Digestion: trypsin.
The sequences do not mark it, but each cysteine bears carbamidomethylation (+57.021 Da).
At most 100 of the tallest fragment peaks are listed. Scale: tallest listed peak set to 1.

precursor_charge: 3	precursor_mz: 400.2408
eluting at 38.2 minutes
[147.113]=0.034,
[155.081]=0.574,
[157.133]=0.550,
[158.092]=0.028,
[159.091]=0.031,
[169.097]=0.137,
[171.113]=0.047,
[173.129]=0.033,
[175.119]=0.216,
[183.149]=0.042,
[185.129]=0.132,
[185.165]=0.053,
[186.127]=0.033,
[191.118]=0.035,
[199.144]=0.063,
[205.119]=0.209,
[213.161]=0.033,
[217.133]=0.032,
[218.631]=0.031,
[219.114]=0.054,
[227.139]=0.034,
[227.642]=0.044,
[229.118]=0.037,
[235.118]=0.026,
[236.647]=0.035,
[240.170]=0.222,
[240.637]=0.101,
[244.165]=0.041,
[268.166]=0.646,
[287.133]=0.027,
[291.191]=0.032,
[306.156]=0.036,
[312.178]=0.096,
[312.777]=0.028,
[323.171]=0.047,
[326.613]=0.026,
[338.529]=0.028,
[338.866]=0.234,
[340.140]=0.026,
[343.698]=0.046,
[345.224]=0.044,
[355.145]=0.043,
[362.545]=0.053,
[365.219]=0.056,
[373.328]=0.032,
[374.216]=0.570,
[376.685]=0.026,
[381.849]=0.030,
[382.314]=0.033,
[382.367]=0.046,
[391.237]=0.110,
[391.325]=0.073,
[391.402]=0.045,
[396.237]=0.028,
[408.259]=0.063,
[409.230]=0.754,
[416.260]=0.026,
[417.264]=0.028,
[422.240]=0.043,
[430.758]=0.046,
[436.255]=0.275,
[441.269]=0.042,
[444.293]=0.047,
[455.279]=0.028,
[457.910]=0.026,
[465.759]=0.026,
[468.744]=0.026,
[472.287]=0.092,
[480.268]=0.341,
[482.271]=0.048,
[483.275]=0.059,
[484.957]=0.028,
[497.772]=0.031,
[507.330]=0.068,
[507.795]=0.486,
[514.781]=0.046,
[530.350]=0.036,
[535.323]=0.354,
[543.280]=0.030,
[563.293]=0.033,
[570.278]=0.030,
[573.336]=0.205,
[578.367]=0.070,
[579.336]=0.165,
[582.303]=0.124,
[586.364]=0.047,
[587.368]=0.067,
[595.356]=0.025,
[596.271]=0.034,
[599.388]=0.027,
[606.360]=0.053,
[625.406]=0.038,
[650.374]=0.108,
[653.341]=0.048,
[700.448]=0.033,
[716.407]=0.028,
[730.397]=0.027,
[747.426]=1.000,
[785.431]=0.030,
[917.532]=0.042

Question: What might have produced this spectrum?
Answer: ALPGIPAVAPHR [almost certain]

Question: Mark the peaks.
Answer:
y_1	175.119
y_2	312.178
y_3	409.230
y_3 2+	205.119
y_4	480.268
y_4 2+	240.637
y_5	579.336
y_6	650.374
y_7	747.426
y_7 2+	374.216
y_8 2+	430.758
y_9	917.532
y_10 2+	507.795
y_10 3+	338.866
b_2	185.129
y_1-NH3	158.092
y_7-NH3	730.397
a_2	157.133
internal-PG	155.081
internal-PA	169.097
internal-GI	171.113
internal-PH	235.118
internal-LPG	268.166
internal-APH	306.156
internal-PGIP	365.219
internal-PGIPA	436.255
internal-PGIPAV	535.323